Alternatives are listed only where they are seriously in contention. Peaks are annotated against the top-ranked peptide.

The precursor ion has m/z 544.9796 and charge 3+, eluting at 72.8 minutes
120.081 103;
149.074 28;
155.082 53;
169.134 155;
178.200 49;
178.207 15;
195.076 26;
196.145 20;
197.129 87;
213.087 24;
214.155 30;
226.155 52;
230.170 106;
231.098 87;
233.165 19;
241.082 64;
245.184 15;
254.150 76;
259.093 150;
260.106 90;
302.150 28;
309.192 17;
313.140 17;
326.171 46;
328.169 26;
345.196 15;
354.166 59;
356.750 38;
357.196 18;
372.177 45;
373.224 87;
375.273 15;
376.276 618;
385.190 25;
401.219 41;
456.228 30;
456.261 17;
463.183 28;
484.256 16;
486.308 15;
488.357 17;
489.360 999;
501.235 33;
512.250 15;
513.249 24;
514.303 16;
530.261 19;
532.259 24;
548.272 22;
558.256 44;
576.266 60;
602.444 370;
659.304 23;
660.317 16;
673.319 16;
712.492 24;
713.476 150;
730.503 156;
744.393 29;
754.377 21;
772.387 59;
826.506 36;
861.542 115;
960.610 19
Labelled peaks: 376.276 = y1+ | 489.360 = y2+ | 245.184 = y2++ | 602.444 = y3+ | 730.503 = y4+ | 861.542 = y5+ | 960.610 = y6+ | 259.093 = b2+ | 372.177 = b3+ | 576.266 = b5+ | 673.319 = b6+ | 772.387 = b7+ | 712.492 = y4-H2O+ | 713.476 = y4-NH3+ | 241.082 = b2-H2O+ | 354.166 = b3-H2O+ | 501.235 = b4-H2O+ | 558.256 = b5-H2O+ | 754.377 = b7-H2O+ | 231.098 = a2+ | 548.272 = a5+ | 744.393 = a7+ | 155.082 = internal GP | 169.134 = internal PV-CO | 197.129 = internal PV | 254.150 = internal GPV | 260.106 = internal MQ | 302.150 = internal FGP | 328.169 = internal PVM | 385.190 = internal GPVM | 401.219 = internal FGPV | 456.228 = internal PVMQ | 120.081 = immonium F | 230.170 = whole tag
Call: EEIFGPVMQILK(tmt) - firm, 99%
Molecular formula: C73[13C]4H126N15[15N]O20S
Monoisotopic mass: 1631.9160 Da
Intensity explained: 84%
Backbone bonds with an ion: 9 of 11
Protein match: Aldehyde dehydrogenase, mitochondrial (Aldh2, P47738)
Protein's organism: Mus musculus
Observed mass: 1631.917 Da
Order not shown by the fragments: F4-G5

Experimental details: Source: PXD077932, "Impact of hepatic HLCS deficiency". The sample analysed here came from Mus musculus. Recorded for this sample: run type: fraction series; material: liver; genotype: Hlcs floxed; time: 24 h fasted; tmt mix: eGFP-injected control and iCre-injected Hlcs liver knockout; fraction: 6. Protein digestion was performed with trypsin. MS instrument: Orbitrap Fusion Lumos | fragmentation: HCD.